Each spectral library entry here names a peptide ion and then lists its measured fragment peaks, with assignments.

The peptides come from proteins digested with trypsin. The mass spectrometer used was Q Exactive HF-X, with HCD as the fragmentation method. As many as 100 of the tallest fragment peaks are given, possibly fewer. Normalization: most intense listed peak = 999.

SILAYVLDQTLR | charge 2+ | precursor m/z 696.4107
101.072 23 Q immonium
102.057 17
111.948 19
112.186 19
119.051 27
120.082 172
129.104 47
130.088 39
133.087 39
136.078 999 Y immonium
147.114 92
157.136 32
169.136 238
173.131 303 a2
175.122 65 y1
185.131 60
185.167 52
191.120 375
197.131 264
199.183 24
201.126 297 b2
213.164 20
215.142 54
219.116 485
227.178 26
228.137 24
233.131 59
235.112 25
235.147 21
242.154 31
243.136 33
244.095 27
246.184 65
249.127 19
261.126 75
288.207 19 y2
296.201 125 b3-H2O
300.926 80
314.212 194 b3
328.191 28 internal-VLD
337.159 59
341.223 30
348.196 37 internal-LAY
355.238 54
359.271 18
360.193 25
367.237 59 b4-H2O
382.179 31
385.251 88 b4
389.254 18 y3
409.287 45
416.706 36
417.218 30
454.308 51
472.355 50
486.226 20
504.778 22
504.852 174
505.268 27
505.352 437
516.283 17
517.315 111 y4
530.304 31 b5-H2O
537.346 80
567.392 28
586.381 38
586.884 124
600.417 65
621.379 26
632.342 147 y5
650.434 95
651.437 110
678.398 26
713.504 123
714.503 128
745.431 286 y6
763.518 58
764.530 78
765.512 21
793.436 92
812.571 175
813.575 284
844.498 224 y7
850.473 21
851.451 26
862.584 24
863.580 30
906.509 47
911.636 83
912.642 136
927.592 19
1007.565 258 y8
1008.507 22
1008.729 195
1009.699 566
1034.560 18
1078.599 229 y9
1149.611 33
1172.761 58
1191.685 109 y10
Match confidence: high

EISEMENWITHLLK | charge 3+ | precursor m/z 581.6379
102.057 287 a1
104.055 158 M immonium
110.073 65 H immonium
115.088 66
120.083 81
129.068 288
129.104 271 y1-H2O
130.088 299 y1-NH3
136.077 277
140.072 329
143.084 80
143.119 102
147.115 708 y1
158.083 111
159.094 245 W immonium
167.084 70
171.079 77
183.151 112
185.094 291
185.167 93
189.089 368
195.079 123
197.131 970
199.074 220
199.183 208
203.106 190
211.147 143
213.090 278
215.142 999 a2
217.085 611
225.126 176 b2-H2O
227.178 214
231.100 125
233.098 143
238.122 210
242.154 132
243.136 106 b2
260.200 426 y2
261.094 192
266.117 188
284.128 302
284.201 121
300.947 112
312.160 216 b3-H2O
313.156 105
327.245 66
341.150 724
348.128 81 internal-SEM
352.203 176 internal-ITH
355.237 91
373.286 188 y3
375.137 113 internal-MEN
417.290 130
423.193 97
426.241 192
441.203 83 b4-H2O
454.235 190
465.289 109 internal-ITHL
470.340 613
474.313 267
510.347 186 y4
512.811 113 y8²⁺
523.846 297
568.322 138 y9-H2O²⁺
577.349 235
583.424 214
611.395 571 y5
623.319 132
634.336 73 y10-NH3²⁺
636.932 905
642.850 400 y10²⁺
690.444 191
690.840 90
691.330 89
693.476 184
696.510 186
698.371 108 y11-H2O²⁺
698.862 83 y11-NH3²⁺
707.369 69 y11²⁺
721.986 454
724.484 414 y6
732.456 77
742.383 97 y12-NH3²⁺
744.290 113
750.888 288 y12²⁺
757.506 296
803.529 136
833.574 136
900.586 87
910.559 188 y7
947.618 285
973.632 105
1013.662 111
1024.608 230 y8
1044.672 108
1046.685 223
1153.656 152 y9
1154.638 63
1159.774 150
1284.687 70 y10
Match confidence: high

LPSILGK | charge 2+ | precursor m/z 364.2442
104.054 14
110.073 62
118.088 23
120.082 71
126.056 10
129.104 147 y1-H2O
130.066 13
130.088 84 y1-NH3
132.083 21
136.077 74
143.119 14
147.115 123 y1
157.099 40 internal-PS-CO
159.094 29
167.083 16 internal-PS-H2O
169.135 14
170.062 34
173.131 38 internal-SI-CO
175.121 48
183.152 138 a2
185.095 84 internal-PS
185.167 18
186.126 40 y2-H2O
187.110 12 y2-NH3
197.130 16
199.183 34 internal-IL-CO
201.126 33 internal-SI
204.137 166 y2
211.147 68 b2
219.152 25
227.180 19 internal-IL
249.163 34
251.155 19
260.200 21
270.184 11 a3
280.169 59 b3-H2O
288.208 19
290.136 10
298.180 133 b3
298.695 14 y6-H2O²⁺
300.943 15
303.153 69
304.104 181
307.701 999 y6²⁺
317.151 17
317.222 210 y3
321.131 247
327.170 12
330.084 39
333.195 13
337.191 16
338.212 14
346.232 36
347.110 40
353.221 11
355.201 10
371.233 13 internal-SILG
373.286 15
383.271 53 a4
396.171 15
411.266 71 b4
430.308 86 y4
440.296 24
450.278 33
451.272 71
464.235 18
467.255 30
468.286 14 internal-PSILG
486.298 25
499.332 23 y5-H2O
502.304 27
516.321 20
517.342 380 y5
527.327 28
531.357 13
532.336 11
552.347 22
596.385 29 y6-H2O
614.398 512 y6
629.406 13
630.406 16
Match confidence: high